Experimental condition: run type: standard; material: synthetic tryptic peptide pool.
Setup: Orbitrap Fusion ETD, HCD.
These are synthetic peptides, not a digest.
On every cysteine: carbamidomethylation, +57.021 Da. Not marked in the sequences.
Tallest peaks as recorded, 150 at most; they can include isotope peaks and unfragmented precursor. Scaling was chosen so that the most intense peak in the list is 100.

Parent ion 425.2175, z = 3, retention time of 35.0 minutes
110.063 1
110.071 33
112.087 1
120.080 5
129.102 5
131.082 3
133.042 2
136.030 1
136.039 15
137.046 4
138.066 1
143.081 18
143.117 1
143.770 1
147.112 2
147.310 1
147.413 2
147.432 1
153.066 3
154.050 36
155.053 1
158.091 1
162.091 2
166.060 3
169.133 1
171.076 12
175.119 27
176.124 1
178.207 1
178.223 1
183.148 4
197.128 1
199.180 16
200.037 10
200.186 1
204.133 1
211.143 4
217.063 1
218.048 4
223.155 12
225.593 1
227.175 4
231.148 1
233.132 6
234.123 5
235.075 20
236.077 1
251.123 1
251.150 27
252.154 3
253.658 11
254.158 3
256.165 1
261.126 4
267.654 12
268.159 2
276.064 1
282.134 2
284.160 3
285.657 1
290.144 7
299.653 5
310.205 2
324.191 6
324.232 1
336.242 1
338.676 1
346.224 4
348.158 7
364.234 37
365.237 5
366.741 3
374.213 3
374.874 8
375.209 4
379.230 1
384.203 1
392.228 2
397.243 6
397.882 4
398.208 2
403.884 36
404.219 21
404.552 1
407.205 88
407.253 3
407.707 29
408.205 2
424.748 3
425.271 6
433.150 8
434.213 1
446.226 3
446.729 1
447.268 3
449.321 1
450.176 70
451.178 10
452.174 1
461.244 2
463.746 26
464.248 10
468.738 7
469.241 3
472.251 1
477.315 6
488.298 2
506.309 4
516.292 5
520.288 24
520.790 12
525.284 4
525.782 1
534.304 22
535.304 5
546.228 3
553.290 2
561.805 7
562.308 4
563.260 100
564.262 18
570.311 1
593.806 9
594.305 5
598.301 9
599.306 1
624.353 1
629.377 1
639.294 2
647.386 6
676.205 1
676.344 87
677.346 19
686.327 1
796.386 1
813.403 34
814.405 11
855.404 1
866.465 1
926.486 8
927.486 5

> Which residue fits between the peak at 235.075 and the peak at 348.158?
Gap of 113.083 observed, consistent with residue mass 113.084 for leucine or isoleucine (L/I).

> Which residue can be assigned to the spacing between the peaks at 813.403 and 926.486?
The gap amounts to 113.083; the matching residue is leucine or isoleucine (L/I) at residue mass 113.084.

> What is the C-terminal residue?
Arginine, symbol R.

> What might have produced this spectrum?
SM[+15.9949]ILHLLCDR - high, 99%

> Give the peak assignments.
175.119 y1, 290.144 y2, 450.176 y3, 225.593 y3^2, 563.260 y4, 282.134 y4^2, 676.344 y5, 338.676 y5^2, 813.403 y6, 407.205 y6^2, 926.486 y7, 463.746 y7^2, 520.288 y8^2, 593.806 y9^2, 235.075 b2, 348.158 b3, 461.244 b4, 598.301 b5, 299.653 b5^2, 158.091 y1-17, 433.150 y3-17, 546.228 y4-17, 561.805 y9-64^2, 171.076 b2-64, 217.063 b2-18, 284.160 b3-64, 397.243 b4-64, 534.304 b5-64, 647.386 b6-64, 570.311 a5, 403.884 prec-64^3, 199.180 int IL-28, 223.155 int LH-28, 227.175 int IL, 233.132 int M[+15.9949]I-28, 251.150 int LH, 261.126 int M[+15.9949]I, 276.064 int CD, 364.234 int ILH, 374.213 int M[+15.9949]IL, 477.315 int ILHL, 110.071 immonium H, 112.087 immonium R-17, 133.042 immonium C(cam), 176.124 y1 M+1, 200.186 int IL-28 M+1, 236.077 b2 M+1, 252.154 int LH M+1, 365.237 int ILH M+1, 404.219 prec-64^3 M+1, 404.552 prec-64^3 M+2, 407.707 y6^2 M+1, 408.205 y6^2 M+2, 451.178 y3 M+1, 452.174 y3 M+2, 464.248 y7^2 M+1, 520.790 y8^2 M+1, 535.304 b5-64 M+1, 562.308 y9-64^2 M+1, 564.262 y4 M+1, 594.305 y9^2 M+1, 599.306 b5 M+1, 677.346 y5 M+1, 814.405 y6 M+1, 927.486 y7 M+1

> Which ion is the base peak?
The ion y4 gives the peak at m/z 563.260; it corresponds to the last 4 residues (LCDR), charge 1+.